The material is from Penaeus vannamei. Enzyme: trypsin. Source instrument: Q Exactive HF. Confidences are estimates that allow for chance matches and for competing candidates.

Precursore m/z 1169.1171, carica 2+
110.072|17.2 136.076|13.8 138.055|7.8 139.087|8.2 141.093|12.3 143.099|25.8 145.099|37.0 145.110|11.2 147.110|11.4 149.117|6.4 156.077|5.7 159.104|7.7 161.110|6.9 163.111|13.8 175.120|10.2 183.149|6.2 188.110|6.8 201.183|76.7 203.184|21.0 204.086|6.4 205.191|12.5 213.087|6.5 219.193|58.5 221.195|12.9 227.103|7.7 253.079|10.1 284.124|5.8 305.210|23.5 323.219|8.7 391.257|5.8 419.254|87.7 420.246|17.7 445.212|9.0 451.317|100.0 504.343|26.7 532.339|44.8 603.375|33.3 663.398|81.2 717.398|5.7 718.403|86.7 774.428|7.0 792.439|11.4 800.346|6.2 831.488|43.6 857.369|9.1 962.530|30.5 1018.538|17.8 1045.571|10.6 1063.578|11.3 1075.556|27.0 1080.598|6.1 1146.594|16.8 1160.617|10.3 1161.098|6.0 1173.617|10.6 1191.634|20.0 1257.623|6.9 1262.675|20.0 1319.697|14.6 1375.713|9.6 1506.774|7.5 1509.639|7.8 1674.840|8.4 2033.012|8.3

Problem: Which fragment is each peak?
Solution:
213.087 → internal PD
227.103 → internal PE
284.124 → internal GPE
391.257 → a1
419.254 → b1
451.317 → y1
504.343 → a2
532.339 → b2
603.375 → b3
663.398 → y3
718.403 → b4
774.428 → y4-H2O
792.439 → y4
831.488 → b5
962.530 → b6
1018.538 → y6
1045.571 → b7-H2O
1063.578 → b7
1075.556 → y7
1146.594 → y8
1173.617 → b8-H2O
1191.634 → b8
1257.623 → y9-NH3
1262.675 → b9
1319.697 → b10
1375.713 → y10
1674.840 → b13

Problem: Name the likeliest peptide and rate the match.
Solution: (itraq8)-NIADLMTQAGPEEPDK(itraq8)
P(correct): 0.99

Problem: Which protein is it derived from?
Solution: Putative heat shock factor-binding protein 1-like (C7M84_015315, A0A3R7PCG6), residues 70 to 85.

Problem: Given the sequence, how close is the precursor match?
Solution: Calculation gives m/z 1169.1144, hence an error of +2.3 ppm.

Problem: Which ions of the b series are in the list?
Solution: b1, b2, b3, b4, b5, b6, b7, b8, b9, b10 and b13.